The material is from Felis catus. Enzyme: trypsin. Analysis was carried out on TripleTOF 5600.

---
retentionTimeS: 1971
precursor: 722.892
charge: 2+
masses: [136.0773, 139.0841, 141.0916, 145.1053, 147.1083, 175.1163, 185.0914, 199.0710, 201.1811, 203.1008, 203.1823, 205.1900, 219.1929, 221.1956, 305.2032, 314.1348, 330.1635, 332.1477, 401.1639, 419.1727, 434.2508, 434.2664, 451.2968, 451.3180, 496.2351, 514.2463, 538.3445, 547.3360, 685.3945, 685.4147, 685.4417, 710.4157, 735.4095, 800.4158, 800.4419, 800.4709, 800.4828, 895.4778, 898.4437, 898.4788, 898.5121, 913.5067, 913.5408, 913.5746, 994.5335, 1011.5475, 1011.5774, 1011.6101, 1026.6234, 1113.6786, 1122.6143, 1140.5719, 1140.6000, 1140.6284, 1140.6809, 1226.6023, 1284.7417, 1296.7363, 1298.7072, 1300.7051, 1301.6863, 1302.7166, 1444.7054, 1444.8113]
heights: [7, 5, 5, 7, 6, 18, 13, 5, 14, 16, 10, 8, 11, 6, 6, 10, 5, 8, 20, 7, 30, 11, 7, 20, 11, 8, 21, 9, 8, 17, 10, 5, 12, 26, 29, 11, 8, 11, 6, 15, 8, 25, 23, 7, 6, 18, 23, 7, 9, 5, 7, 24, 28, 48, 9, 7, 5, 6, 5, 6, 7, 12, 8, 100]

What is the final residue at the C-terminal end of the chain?
Arginine [R].

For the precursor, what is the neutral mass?
Multiplying (m/z − 1.00728) by 2 gives a neutral mass of 1443.769 Da.

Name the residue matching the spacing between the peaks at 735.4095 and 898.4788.
Observed 163.0693, residue mass 163.0633, matched to tyrosine (Y).

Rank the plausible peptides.
(+304.21)-ELYGQVLYR - 90%

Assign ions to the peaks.
136.0773 imm(Y), 175.1163 y1, 434.2508 b1, 547.3360 b2, 710.4157 b3, 735.4095 y6, 895.4778 b5, 898.4788 y7, 994.5335 b6, 1011.5475 y8

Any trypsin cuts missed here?
Missed cleavages: none.

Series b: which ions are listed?
b1, b2, b3, b5 and b6.